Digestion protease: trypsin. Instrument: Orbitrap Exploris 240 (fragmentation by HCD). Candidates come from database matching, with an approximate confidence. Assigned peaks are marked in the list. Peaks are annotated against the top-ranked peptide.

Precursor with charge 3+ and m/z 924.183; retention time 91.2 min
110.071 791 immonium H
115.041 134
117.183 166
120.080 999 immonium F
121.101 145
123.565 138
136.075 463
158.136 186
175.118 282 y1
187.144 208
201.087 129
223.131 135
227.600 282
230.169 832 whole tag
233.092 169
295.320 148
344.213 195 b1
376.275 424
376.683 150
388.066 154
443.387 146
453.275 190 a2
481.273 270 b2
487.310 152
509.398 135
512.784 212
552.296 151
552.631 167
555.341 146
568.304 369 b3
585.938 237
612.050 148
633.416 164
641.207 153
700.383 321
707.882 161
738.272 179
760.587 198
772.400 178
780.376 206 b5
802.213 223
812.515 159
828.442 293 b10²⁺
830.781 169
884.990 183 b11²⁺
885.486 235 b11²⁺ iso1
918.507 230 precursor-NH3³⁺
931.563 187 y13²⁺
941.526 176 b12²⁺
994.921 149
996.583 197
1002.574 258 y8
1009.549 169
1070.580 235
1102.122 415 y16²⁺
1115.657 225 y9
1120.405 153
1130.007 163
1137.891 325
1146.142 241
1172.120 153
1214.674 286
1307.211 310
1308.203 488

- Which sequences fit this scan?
  (+229.16)-NHSPDEFK(+229.16)ELILTLC(+57.02)NLIR (very high)

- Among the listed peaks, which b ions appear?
  b1, b2, b3, b5, b10, b11 and b12.

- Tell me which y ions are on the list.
  y1, y8, y9, y13 and y16.

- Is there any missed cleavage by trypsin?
  1; cleavage was missed after K8.

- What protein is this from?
  Enoyl-[acyl-carrier-protein] reductase, mitochondrial (Mecr, Q9DCS3), residues 318 to 336.